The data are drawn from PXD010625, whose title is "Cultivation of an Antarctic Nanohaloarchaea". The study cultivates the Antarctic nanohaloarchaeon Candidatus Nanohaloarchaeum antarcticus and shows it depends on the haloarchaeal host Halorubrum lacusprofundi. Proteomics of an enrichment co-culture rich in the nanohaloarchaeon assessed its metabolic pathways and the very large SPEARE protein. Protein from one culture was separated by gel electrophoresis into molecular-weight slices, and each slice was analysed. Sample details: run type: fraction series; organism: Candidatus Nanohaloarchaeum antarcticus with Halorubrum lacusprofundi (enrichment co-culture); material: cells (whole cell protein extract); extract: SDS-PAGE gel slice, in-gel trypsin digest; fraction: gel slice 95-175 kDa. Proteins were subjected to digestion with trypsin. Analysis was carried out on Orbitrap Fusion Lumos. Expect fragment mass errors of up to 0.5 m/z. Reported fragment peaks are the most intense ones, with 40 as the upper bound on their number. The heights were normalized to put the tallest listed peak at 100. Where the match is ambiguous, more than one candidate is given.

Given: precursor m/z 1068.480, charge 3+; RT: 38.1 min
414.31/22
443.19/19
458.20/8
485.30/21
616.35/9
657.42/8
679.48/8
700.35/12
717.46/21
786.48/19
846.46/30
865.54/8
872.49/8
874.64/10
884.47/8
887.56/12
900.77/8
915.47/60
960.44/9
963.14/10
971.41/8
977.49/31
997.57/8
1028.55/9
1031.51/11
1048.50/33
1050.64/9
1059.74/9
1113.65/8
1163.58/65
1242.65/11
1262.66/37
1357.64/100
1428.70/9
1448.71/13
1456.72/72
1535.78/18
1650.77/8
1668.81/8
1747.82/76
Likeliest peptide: ARQEATEEPTEDVPDSWVDAMETMAPAAR - confident, 99%
Chemical formula: C133H207N37O51S2; Theoretical neutral mass: 3202.4183 Da; Explained intensity: 90%; Bonds covered: 18 of 28; Precursor neutral mass: 3202.418 Da; Residues the ladder does not order: A1-T6, P9-T10, M24-A25, P26-R29
Peak identities:
y4 414.31
y6 +MA 616.35
y7 +T 717.46
y8 +E 846.46
y9 +M 977.49
y10 +A 1048.50
y11 +D 1163.58
y12 +V 1262.66
y13 +W 1448.71
y14 +S 1535.78
y15 +D 1650.77
y16 +P 1747.82
y16++ 874.64
b6 657.42
b7 +E 786.48
b8 +E 915.47
b8++ 458.20
b10 +PT 1113.65
b11 +E 1242.65
b12 +D 1357.64
b12++ 679.48
b13 +V 1456.72
b15 +PD 1668.81
b17++ +SW 971.41
y7-NH3 700.35
y9-NH3 960.44
y10-NH3 1031.51
y16-H2O++ 865.54
a8 887.56
a13 1428.70
y5 or b4 485.30